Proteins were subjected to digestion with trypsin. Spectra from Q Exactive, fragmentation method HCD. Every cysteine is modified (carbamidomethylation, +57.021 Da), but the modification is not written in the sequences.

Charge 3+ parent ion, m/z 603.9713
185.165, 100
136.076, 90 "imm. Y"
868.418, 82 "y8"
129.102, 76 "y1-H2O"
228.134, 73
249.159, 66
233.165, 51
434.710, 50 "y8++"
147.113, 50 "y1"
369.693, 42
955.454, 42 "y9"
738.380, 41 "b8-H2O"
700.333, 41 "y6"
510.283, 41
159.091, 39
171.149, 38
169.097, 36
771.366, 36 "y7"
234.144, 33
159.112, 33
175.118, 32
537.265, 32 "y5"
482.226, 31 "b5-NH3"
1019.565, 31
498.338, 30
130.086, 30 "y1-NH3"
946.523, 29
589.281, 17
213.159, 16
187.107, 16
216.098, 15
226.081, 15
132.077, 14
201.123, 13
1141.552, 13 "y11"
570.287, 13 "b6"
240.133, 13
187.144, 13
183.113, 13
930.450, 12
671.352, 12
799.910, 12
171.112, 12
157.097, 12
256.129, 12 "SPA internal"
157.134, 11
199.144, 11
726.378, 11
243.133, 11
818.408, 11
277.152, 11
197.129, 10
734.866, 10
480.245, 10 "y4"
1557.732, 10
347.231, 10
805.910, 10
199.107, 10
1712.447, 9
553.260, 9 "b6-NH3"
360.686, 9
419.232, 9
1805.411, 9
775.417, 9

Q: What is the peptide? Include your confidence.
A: QGEIAAVSVSPAYGFGEK [secure]

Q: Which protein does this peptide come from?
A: peptidylprolyl isomerase (TRIADDRAFT_51478, B3RJB5, Trichoplax adhaerens), residues 206 to 223.